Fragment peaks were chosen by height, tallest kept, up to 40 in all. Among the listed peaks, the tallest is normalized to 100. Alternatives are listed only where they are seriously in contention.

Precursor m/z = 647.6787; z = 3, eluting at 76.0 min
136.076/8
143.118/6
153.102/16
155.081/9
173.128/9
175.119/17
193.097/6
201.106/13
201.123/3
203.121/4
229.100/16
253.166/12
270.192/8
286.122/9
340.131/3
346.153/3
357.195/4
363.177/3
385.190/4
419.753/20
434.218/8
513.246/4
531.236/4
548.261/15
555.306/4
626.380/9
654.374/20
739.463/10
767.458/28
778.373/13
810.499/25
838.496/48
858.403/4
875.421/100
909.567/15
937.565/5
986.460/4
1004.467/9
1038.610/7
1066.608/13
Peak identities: 155.081 [internal PG], 175.119 [y1], 201.106 [internal PM-CO], 229.100 [internal PM], 253.166 [b2-NH3], 270.192 [b2], 286.122 [internal PGM], 346.153 [y3-NH3], 363.177 [y3], 385.190 [internal PGMV], 419.753 [b8++], 434.218 [y4], 513.246 [internal PMVNA], 531.236 [y5-NH3], 548.261 [y5], 555.306 [b5], 626.380 [a6], 654.374 [b6], 739.463 [a7], 767.458 [b7], 778.373 [y7], 810.499 [a8], 838.496 [b8], 858.403 [y8-NH3], 875.421 [y8], 909.567 [a9], 937.565 [b9], 986.460 [y9-H2O], 1004.467 [y9], 1038.610 [a10], 1066.608 [b10]
Rank 1: LRPGMVLAVEPMVNAGMR
Certainty: very strong
Other candidates: nothing close
Formula: C83H145N25O22S3
Explained intensity: 89%
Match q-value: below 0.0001
Species: Priestia megaterium
Order taken from the database: L1-R2, P3-M5, M12-V13, G16-M17

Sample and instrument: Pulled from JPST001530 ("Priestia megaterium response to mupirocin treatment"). The analysed material came from Priestia megaterium NBRC 15308 = ATCC 14581. The sample: strain: NBRC 15308 (ATCC 14581). Peptides were generated by digestion with trypsin. Instrument for these spectra: Q Exactive.